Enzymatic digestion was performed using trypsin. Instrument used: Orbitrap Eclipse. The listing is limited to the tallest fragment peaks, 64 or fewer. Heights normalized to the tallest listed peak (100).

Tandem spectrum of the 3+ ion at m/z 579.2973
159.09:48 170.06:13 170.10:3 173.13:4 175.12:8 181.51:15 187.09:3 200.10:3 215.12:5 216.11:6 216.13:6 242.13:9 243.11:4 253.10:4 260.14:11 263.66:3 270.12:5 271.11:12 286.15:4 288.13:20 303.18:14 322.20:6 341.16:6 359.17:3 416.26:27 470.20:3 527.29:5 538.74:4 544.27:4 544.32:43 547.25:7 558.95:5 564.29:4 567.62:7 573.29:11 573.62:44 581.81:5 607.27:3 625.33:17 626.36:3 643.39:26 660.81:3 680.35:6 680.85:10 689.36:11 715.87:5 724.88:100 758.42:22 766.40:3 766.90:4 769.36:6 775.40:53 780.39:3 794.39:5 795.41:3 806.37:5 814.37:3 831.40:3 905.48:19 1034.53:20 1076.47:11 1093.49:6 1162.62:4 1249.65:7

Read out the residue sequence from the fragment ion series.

Precursor: m/z 579.2973; charge: 3+; neutral mass: 1734.870 Da.

From the C-terminus, the y series, with water plus one proton (19.018) as its origin:
y1 175.12: +156.10 = R
y2 303.18: +128.06 = Q
y3 416.26: +113.08 = L/I
y4 544.32: +128.06 = Q
y5 643.39: +99.07 = V
y6 758.42: +115.03 = D
y7 905.48: +147.06 = F
y8 1034.53: +129.05 = E
y9 1162.62: +128.09 = K
y10 1249.65: +87.03 = S
Step from the last y ion to MH+: 486.23 = a gap that this step does not resolve

b ions in order from the N-terminus, measured from a proton (1.007):
b2 288.13: +287.12 = a mass that would fit M + R, or T + W
b3 359.17: +71.04 = A
b ion 831.40: +472.23 = a gap that this step does not resolve
b ion 1093.49: +262.09 = a mass that would fit D + F, or M + M

Across the two ladders, b 359.17 to the complement of y 1249.65: 128.06 = Q

From these steps alone: {287.12}AQSKEFDVQLQR. I and L are not distinguished.

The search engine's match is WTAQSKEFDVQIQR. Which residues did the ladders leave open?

Gap 287.12 -> WT (287.127)
Total: 1734.869 Da calculated, 1734.870 Da from the precursor.

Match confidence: 99%
Fragment ions: 175.12: y1, 303.18: y2, 416.26: y3, 544.32: y4, 643.39: y5, 322.20: y5(2+), 758.42: y6, 905.48: y7, 1034.53: y8, 1162.62: y9, 581.81: y9(2+), 1249.65: y10, 625.33: y10(2+), 689.36: y11(2+), 724.88: y12(2+), 775.40: y13(2+), 288.13: b2, 359.17: b3, 831.40: b7, 1093.49: b9, 547.25: b9(2+), 660.81: b11(2+), 286.15: y2-NH3, 527.29: y4-NH3, 626.36: y5-NH3, 680.35: y11-H2O(2+), 680.85: y11-NH3(2+), 715.87: y12-H2O(2+), 766.40: y13-H2O(2+), 766.90: y13-NH3(2+), 270.12: b2-H2O, 341.16: b3-H2O, 470.20: b4-NH3, 814.37: b7-NH3, 1076.47: b9-NH3, 538.74: b9-NH3(2+), 260.14: a2, 573.29: precursor-H2O(3+), 573.62: precursor-NH3(3+), 200.10: internal-AQ, 216.13: internal-SK, 159.09: immonium W